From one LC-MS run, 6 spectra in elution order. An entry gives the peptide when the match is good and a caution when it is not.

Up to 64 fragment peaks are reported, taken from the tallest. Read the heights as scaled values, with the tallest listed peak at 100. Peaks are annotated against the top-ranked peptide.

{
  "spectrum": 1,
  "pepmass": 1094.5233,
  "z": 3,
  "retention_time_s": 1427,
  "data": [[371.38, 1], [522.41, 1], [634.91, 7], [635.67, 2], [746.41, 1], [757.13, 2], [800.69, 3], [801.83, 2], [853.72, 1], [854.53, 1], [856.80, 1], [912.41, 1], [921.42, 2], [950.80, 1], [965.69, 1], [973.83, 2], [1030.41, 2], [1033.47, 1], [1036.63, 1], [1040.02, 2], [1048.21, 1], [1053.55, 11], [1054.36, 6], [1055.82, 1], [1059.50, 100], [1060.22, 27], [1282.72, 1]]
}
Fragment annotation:
m/z 800.69: b17-18^2
Peptide: DAASKPSGEGSFSKPGDGGSPSKPSDHEPPKNK at M+2, 0.60

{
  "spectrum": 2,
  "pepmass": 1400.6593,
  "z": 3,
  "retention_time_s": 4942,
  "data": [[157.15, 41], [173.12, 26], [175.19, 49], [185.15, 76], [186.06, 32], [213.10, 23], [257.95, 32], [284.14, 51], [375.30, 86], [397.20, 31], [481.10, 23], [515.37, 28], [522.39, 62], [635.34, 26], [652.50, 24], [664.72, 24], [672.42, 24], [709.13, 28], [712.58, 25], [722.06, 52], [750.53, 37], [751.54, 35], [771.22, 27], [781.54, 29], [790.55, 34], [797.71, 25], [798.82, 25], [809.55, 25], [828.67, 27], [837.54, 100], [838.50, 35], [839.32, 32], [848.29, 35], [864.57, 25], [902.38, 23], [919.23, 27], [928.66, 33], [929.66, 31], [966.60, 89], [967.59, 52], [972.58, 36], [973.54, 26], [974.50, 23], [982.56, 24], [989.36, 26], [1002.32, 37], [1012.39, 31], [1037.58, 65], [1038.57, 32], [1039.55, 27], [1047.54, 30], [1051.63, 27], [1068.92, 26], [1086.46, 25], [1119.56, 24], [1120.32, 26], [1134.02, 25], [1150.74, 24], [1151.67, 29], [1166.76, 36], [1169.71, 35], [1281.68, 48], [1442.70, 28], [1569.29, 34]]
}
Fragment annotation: -
Peptide: not identified

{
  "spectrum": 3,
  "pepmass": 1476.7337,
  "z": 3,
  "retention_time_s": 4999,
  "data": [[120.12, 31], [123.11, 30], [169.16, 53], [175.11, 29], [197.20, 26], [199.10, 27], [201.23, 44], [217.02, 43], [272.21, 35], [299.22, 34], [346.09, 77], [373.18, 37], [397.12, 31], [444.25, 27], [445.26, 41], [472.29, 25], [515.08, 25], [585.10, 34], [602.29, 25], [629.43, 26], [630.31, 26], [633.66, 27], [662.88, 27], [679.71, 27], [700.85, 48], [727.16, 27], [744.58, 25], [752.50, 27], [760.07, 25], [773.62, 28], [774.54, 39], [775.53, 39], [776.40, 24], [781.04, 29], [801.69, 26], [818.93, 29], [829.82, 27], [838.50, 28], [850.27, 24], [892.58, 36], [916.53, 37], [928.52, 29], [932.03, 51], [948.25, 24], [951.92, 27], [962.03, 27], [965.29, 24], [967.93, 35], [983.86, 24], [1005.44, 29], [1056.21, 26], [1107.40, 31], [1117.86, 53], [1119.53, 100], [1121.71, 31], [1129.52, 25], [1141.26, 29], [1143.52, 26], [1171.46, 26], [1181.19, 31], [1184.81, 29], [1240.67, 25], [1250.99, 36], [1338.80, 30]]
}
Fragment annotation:
m/z 201.23: a2
m/z 1250.99: b11
m/z 272.21: y2
m/z 967.93: y9
m/z 1121.71: b20^2
m/z 120.12: imm. F
m/z 629.43: b6
m/z 744.58: b7
Peptide: DLSVTLDVFM[Oxidation]LTLPLEVELPTASDPQHHRSTSESSASFPR at M+2, 0.50

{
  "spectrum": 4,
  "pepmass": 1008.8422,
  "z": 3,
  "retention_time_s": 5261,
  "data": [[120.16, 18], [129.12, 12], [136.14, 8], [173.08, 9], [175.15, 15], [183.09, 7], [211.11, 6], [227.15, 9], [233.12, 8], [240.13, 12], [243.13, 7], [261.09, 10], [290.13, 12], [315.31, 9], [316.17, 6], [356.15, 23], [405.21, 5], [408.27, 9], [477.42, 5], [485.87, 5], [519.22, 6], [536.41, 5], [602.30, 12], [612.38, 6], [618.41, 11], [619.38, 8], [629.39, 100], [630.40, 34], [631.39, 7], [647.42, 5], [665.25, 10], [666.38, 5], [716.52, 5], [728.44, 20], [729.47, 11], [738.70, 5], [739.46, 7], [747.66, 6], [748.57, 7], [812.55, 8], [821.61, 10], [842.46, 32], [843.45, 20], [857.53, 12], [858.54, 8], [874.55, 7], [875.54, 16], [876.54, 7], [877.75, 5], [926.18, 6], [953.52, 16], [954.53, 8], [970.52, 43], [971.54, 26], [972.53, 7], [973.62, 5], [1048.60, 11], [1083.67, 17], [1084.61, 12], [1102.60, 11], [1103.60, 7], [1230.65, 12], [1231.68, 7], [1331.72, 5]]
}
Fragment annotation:
m/z 629.39: y5
m/z 630.40: y5 13C
m/z 120.16: imm. F
m/z 175.15: y1
m/z 602.30: b11^2
m/z 173.08: b2
m/z 408.27: b8^2
m/z 315.31: y5^2
m/z 612.38: y5-17
m/z 716.52: y6
m/z 1331.72: y11
Peptide: ATLDSVVEEC[Carbamidomethyl]VSFVGVDINIC[Carbamidomethyl]SEVLLR at M+1, 0.85

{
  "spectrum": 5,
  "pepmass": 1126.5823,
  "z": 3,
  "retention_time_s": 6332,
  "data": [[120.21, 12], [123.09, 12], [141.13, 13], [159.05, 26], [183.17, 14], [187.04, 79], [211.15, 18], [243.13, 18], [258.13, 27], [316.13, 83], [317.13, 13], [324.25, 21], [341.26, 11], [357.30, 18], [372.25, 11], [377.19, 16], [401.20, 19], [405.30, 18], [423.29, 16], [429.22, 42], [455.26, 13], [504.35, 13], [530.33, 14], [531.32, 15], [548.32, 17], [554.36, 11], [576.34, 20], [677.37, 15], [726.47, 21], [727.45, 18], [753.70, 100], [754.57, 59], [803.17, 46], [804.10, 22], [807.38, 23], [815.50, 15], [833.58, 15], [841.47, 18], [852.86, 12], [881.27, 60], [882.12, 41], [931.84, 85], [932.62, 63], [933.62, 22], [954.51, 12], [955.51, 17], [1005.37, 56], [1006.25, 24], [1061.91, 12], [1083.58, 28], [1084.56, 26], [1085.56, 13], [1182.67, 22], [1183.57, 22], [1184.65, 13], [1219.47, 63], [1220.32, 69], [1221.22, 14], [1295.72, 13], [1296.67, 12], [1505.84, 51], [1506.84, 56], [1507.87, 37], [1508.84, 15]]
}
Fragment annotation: -
Peptide: unidentified

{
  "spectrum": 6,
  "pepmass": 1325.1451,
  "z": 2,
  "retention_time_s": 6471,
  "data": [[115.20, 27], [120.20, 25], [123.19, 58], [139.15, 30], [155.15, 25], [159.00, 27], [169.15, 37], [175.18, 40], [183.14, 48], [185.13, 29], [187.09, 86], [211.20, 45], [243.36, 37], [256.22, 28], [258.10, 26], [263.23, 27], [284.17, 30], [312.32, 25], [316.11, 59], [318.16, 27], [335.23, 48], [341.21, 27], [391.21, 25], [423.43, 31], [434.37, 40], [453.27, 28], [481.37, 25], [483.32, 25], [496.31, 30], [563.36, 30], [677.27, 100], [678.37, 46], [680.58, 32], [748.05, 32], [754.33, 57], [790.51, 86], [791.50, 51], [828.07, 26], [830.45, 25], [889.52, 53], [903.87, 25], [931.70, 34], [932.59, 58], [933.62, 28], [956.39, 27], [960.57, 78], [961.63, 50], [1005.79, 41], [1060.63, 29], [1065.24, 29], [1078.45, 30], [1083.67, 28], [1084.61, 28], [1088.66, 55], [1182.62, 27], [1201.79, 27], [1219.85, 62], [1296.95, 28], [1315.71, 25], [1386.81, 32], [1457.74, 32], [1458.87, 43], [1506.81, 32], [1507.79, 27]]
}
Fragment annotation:
m/z 677.27: y5
m/z 790.51: y6
m/z 960.57: y8
m/z 1088.66: y9
m/z 889.52: y7
m/z 791.50: y6 13C
m/z 961.63: y8 13C
m/z 335.23: y2
m/z 678.37: y5 13C
m/z 1458.87: y13
m/z 434.37: y3
m/z 175.18: y1
m/z 1078.45: b10
m/z 496.31: b5-18
m/z 563.36: y4
m/z 185.13: b2
m/z 1060.63: b10-18
m/z 1182.62: y21^2
m/z 1201.79: y10
m/z 318.16: y2-17
m/z 1315.71: b13-18
Peptide: IATLDM[Oxidation]SSDQIAAN[Deamidated]LQAVINEVC[Carbamidomethyl]R, 0.25; IATLDM[Oxidation]SSDQ[Deamidated]IAANLQAVINEVC[Carbamidomethyl]R, 0.10; IATLDM[Oxidation]SSDQIAANLQAVINEVC[Carbamidomethyl]R at M+1, 0.05

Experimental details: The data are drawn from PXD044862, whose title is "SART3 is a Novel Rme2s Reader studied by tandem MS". The biological source of the sample is Homo sapiens. Conditions of this sample: strain: HEK293T; material: cells; extract: GFP-Trap immunoprecipitation. Digestion of the proteins employed trypsin. Spectra were recorded on Orbitrap Fusion using HCD fragmentation. Low-resolution MS/MS; allow 0.5 m/z on fragment masses.